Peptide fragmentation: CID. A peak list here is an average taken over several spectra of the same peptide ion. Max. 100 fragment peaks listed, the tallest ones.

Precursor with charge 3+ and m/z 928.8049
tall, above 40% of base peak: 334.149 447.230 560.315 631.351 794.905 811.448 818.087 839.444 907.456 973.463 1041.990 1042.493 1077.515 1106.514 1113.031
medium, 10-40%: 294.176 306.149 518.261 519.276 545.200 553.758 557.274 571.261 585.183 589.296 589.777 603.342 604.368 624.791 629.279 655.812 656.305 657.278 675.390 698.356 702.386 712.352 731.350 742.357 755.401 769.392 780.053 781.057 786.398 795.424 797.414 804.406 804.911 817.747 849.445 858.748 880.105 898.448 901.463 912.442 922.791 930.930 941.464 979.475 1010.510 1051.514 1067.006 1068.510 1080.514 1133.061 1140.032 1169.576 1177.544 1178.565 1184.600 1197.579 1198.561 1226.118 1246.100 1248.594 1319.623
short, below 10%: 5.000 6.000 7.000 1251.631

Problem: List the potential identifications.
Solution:
* FWILAAHPEMNLLAAGHDSGM[+15.9949]IVFK	99%

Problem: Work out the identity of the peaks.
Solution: 973.463 (y18 2+); 839.444 (b7); 1042.493 (y19 2+ iso1); 334.149 (b2); 447.230 (b3); 907.456 (parent-CH4SO 3+); 1113.031 (y21 2+); 818.087 (y23 3+ iso1); 794.905 (y15 2+); 1041.990 (y19 2+); 1077.515 (y20 2+); 631.351 (b5); 1106.514 (y10); 560.315 (b4); 811.448 (a7); 1177.544 (y11); 702.386 (b6); 712.352 (b12 2+); 941.464 (y18-CH4SO 2+); 795.424 (b14-H2O 2+); 624.791 (y12 2+); 817.747 (y23 3+); 1068.510 (y20-H2O 2+); 655.812 (b11 2+); 1140.032 (b21 2+); 589.777 (b10-H2O 2+); 1226.118 (y23 2+); 294.176 (y2); 912.442 (y8); 797.414 (y7); 1169.576 (y22 2+); 1184.600 (y12-CH4SO); 306.149 (a2); 1248.594 (y12); 780.053 (y22 3+); 1178.565 (b10-H2O); 1319.623 (b24 2+); 553.758 (y10 2+); 656.305 (b11 2+ iso1); 1246.100 (b23 2+); 922.791 (parent-H2O 3+); 786.398 (y15-NH3 2+); 804.911 (b14 2+ iso1); 804.406 (b14 2+)